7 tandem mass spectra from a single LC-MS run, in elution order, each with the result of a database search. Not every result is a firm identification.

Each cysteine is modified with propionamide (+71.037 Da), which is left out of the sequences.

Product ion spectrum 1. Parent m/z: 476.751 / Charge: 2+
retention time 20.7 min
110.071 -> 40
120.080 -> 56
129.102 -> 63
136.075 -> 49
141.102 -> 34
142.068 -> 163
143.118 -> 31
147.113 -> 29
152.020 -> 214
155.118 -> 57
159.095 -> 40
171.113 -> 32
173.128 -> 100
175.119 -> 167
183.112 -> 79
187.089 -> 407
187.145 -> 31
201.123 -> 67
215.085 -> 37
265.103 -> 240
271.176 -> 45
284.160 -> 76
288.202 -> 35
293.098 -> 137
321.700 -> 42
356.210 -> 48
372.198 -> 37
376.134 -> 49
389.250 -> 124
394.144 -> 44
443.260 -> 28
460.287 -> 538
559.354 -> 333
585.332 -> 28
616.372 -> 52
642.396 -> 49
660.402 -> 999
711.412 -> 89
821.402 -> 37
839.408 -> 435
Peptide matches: unassigned

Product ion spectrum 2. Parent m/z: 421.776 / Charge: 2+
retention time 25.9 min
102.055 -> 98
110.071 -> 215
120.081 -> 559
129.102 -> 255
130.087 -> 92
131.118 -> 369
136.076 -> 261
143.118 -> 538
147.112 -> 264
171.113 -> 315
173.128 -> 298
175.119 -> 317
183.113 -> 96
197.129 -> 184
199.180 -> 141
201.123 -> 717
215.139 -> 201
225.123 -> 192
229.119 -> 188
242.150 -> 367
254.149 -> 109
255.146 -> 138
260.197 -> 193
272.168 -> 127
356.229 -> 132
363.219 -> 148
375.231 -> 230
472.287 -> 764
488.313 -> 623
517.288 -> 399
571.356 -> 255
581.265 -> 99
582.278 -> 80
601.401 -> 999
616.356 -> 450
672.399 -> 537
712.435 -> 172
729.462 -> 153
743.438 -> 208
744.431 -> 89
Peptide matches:
* LQILSLR [0.30]
* LQIISLR [0.30]
* IQLLSLR [0.30]
Mass alone cannot separate the I and L versions.
Peaks accounted for (best match): 175.119 is y1+, 225.123 is b2-NH3+, 242.150 is b2+, 356.229 is y6-H2O++, 375.231 is y3+, 488.313 is y4+, 601.401 is y5+, 712.435 is y6-NH3+, 729.462 is y6+
Probably co-isolated: VATVSLPR [z=2] - 171.113 is b2+, 472.287 is y4+, 571.356 is y5+, 672.399 is y6+, 743.438 is y7+

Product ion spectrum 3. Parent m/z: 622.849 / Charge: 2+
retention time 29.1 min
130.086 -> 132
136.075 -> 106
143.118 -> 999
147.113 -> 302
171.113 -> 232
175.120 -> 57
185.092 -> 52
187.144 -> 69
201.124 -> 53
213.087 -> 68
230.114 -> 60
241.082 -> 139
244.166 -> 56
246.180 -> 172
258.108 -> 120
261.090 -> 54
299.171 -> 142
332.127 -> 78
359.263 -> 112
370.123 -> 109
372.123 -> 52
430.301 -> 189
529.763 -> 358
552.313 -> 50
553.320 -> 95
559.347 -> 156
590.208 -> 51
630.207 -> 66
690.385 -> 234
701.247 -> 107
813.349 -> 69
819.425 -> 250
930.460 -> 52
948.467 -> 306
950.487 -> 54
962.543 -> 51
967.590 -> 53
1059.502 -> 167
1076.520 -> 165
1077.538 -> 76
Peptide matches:
* GLQEFPVDIVK [0.55]
* anything else [0.45]
Peaks accounted for: 130.086 is y1-NH3+, 143.118 is a2+, 147.113 is y1+, 171.113 is b2+, 246.180 is y2+, 299.171 is b3+, 359.263 is y3+

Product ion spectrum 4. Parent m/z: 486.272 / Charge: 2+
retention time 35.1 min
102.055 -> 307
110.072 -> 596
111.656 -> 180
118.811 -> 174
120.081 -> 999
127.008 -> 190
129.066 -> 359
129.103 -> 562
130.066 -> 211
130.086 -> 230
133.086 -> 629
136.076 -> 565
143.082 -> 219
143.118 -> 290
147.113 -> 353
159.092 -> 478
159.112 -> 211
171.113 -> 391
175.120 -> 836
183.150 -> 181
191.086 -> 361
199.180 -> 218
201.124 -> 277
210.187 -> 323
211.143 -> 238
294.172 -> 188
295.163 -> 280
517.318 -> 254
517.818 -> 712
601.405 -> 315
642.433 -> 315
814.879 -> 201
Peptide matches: no confident match

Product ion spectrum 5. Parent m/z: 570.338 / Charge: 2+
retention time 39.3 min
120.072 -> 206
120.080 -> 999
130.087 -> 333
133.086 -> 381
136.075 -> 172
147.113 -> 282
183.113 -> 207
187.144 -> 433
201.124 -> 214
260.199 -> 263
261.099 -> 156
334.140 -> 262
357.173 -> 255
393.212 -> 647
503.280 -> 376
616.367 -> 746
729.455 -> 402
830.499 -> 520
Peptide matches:
* [Gln->pyro-Glu]-QVVTLLNELK [0.95]
Modifications: cyclisation to pyroglutamate on the N-terminus
Order not fixed by the main ion series: Q1-V3, N7-E8
Peaks accounted for: 130.087 is y1-NH3+, 147.113 is y1+, 183.113 is a2+, 201.124 is int(VT), 260.199 is y2+, 393.212 is b4-H2O+, 503.280 is y4+, 616.367 is y5+, 729.455 is y6+, 830.499 is y7+

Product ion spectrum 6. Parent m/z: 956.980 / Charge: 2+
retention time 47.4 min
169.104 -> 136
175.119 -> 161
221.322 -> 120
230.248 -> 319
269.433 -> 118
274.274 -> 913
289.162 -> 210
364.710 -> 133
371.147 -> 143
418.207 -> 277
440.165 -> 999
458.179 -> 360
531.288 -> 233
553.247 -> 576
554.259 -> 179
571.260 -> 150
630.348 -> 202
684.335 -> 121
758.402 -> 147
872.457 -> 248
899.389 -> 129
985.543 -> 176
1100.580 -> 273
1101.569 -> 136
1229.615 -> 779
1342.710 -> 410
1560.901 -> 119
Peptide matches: unknown

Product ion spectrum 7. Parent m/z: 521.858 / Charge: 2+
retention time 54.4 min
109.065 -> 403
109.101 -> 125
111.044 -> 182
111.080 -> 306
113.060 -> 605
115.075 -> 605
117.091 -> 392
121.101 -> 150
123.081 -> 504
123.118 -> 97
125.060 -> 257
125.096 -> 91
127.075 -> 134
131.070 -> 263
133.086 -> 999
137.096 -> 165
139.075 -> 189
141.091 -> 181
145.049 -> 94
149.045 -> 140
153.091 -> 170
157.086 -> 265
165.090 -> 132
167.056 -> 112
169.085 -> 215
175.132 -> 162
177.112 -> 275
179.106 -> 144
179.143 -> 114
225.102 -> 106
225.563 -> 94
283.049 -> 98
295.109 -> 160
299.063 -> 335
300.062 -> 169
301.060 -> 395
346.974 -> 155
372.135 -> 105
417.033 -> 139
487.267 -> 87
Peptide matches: no peptide assigned

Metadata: The sample originates from Mus musculus. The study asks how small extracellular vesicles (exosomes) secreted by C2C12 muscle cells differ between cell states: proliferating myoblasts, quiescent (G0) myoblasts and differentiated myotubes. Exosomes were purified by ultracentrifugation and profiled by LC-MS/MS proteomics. Experimental condition: strain: C2C12A2 myoblast subclone; material: small extracellular vesicles (exosomes) from culture supernatant; extract: ultracentrifugation exosome pellet, SDS-PAGE in-gel trypsin digest. Digestion of the proteins employed trypsin. Run on Orbitrap Exploris 240, fragmented with HCD.